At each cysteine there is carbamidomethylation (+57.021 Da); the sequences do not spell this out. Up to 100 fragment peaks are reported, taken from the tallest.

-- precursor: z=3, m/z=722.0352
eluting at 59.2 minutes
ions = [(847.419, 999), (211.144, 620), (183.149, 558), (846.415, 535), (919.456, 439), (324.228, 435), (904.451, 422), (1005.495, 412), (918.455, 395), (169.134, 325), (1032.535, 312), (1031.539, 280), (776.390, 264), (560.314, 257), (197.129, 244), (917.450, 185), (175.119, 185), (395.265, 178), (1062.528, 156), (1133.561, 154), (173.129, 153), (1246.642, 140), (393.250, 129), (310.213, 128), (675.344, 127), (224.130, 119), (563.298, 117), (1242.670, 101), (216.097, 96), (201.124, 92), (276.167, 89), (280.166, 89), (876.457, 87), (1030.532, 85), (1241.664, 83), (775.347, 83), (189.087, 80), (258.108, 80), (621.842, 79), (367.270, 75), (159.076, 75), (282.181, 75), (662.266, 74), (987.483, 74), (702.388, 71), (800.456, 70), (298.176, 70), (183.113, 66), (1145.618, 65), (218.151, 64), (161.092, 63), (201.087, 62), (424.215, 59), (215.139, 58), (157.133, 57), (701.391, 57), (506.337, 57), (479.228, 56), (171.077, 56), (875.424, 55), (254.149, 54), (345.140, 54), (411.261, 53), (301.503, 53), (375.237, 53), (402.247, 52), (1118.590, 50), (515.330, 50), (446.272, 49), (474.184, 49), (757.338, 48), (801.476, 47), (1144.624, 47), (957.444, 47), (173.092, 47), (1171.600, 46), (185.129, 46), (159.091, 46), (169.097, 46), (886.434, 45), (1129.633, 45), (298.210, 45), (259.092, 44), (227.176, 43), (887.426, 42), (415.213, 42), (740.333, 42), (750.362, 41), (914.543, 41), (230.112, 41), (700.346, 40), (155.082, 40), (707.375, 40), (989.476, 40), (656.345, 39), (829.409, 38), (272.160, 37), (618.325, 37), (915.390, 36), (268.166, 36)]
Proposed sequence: STSQEEIISAITGATDNAVTR
Estimated probability: 0.90
Modified residues: none; Molecular formula: C88H150N26O37; Precursor mass error: +8.4 ppm; Intensity explained: 32%; Backbone bonds with an ion: 14 of 20; Organism: Streptomyces peucetius
Assignments: 161.09 [a2] | 171.08 [b2-H2O] | 175.12 [y1] | 189.09 [b2] | 230.11 [TGA internal] | 254.15 [ISA-H2O internal] | 258.11 [b3-H2O] | 272.16 [ISA internal] | 276.17 [y2] | 345.14 [SQE internal] | 375.24 [y3] | 415.21 [y8-H2O 2+] | 424.22 [y8 2+] | 446.27 [y4] | 474.18 [SQEE internal] | 560.31 [y5] | 662.27 [b6] | 675.34 [y6] | 757.34 [b7-H2O] | 775.35 [b7] | 776.39 [y7] | 829.41 [y8-H2O] | 847.42 [y8] | 886.43 [y9-H2O] | 887.43 [y9-NH3] | 904.45 [y9] | 957.44 [b9-H2O] | 987.48 [y10-H2O] | 1005.50 [y10] | 1118.59 [y11] | 1171.60 [y12-H2O]
Likely interfering peptide: SLPLLAPMSEVAGR (2+), giving 201.12 [b2] | 298.18 [b3] | 402.25 [y4] | 411.26 [b4] | 618.33 [y6] | 846.42 [y8] | 917.45 [y9] | 1030.53 [y10]

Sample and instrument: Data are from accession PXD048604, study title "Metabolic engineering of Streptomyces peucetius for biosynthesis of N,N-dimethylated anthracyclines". The sample was taken from Streptomyces peucetius subsp. caesius. Enzyme: trypsin. Spectra from Q Exactive HF, fragmentation method HCD.